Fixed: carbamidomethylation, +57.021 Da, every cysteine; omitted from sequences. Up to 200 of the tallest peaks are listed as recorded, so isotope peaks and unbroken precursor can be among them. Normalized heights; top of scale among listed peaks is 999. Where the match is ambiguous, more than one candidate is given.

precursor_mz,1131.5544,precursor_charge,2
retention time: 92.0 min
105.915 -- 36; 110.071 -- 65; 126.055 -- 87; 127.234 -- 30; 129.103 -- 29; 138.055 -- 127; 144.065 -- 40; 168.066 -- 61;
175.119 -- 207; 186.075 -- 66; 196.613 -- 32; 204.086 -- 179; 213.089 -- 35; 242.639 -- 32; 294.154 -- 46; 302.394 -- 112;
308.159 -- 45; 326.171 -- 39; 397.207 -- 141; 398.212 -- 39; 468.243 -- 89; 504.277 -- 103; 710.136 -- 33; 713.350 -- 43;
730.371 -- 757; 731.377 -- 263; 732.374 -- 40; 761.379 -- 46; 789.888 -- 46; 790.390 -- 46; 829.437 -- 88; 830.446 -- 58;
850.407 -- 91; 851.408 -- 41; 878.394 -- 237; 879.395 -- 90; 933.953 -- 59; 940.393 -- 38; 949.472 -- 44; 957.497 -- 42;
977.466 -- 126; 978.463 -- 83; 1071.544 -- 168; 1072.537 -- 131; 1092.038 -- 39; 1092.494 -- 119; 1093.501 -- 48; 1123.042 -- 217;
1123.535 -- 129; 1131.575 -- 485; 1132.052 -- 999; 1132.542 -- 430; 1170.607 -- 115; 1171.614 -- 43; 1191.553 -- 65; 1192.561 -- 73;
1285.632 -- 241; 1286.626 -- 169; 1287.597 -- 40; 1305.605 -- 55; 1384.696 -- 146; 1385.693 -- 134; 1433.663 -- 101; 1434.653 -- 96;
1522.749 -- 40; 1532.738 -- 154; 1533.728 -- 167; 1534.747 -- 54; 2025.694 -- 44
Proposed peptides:
1. [Gln->pyro-Glu]-QTLAATDGHVDVNQVPETLDR | 99%
Molecular formula: C95H152N28O36
Calculated mass: 2261.0924 Da
Intensity explained: 64%
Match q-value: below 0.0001
Source protein: Microtubule-actin cross-linking factor 1, isoforms 1/2/3/4 (Macf1, Q9QXZ0)
Location: 3749-3769
Peak annotations:
| m/z | ion |
|---|---|
| 110.071 | imm H |
| 175.119 | y1 |
| 213.089 | b2 |
| 294.154 | int. GHV |
| 308.159 | b3-H2O |
| 326.171 | b3 |
| 397.207 | b4 |
| 398.212 | b4 iso1 |
| 468.243 | b5 |
| 504.277 | y4 |
| 713.350 | y6-NH3 |
| 730.371 | y6 |
| 731.377 | y6 iso1 |
| 732.374 | y6 iso2 |
| 761.379 | y13++ |
| 789.888 | y14++ |
| 790.390 | y14++ iso1 |
| 829.437 | y7 |
| 830.446 | y7 iso1 |
| 850.407 | a9 |
| 851.408 | a9 iso1 |
| 878.394 | b9 |
| 879.395 | b9 iso1 |
| 949.472 | a10 |
| 957.497 | y8 |
| 977.466 | b10 |
| 978.463 | b10 iso1 |
| 1071.544 | y9 |
| 1072.537 | y9 iso1 |
| 1092.494 | b11 |
| 1093.501 | b11 iso1 |
| 1123.042 | precursor-NH3++ |
| 1123.535 | precursor-NH3++ iso1 |
| 1170.607 | y10 |
| 1171.614 | y10 iso1 |
| 1191.553 | b12 |
| 1192.561 | b12 iso1 |
| 1285.632 | y11 |
| 1286.626 | y11 iso1 |
| 1287.597 | b13-H2O |
| 1305.605 | b13 |
| 1384.696 | y12 |
| 1385.693 | y12 iso1 |
| 1433.663 | b14 |
| 1434.653 | b14 iso1 |
| 1532.738 | b15 |
| 1533.728 | b15 iso1 |
| 1534.747 | b15 iso2 |

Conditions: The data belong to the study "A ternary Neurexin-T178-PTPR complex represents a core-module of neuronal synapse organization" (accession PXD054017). Species in the dataset: Mus musculus and Rattus norvegicus. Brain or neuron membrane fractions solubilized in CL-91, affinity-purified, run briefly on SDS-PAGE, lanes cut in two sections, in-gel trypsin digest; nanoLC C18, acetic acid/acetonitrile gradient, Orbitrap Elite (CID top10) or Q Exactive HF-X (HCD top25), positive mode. Sample details: material: brain membrane fraction; treatment: none (input membranes); method: Q Exactive HF-X, HCD top25. The protease here was trypsin. Ion dissociation was performed by HCD.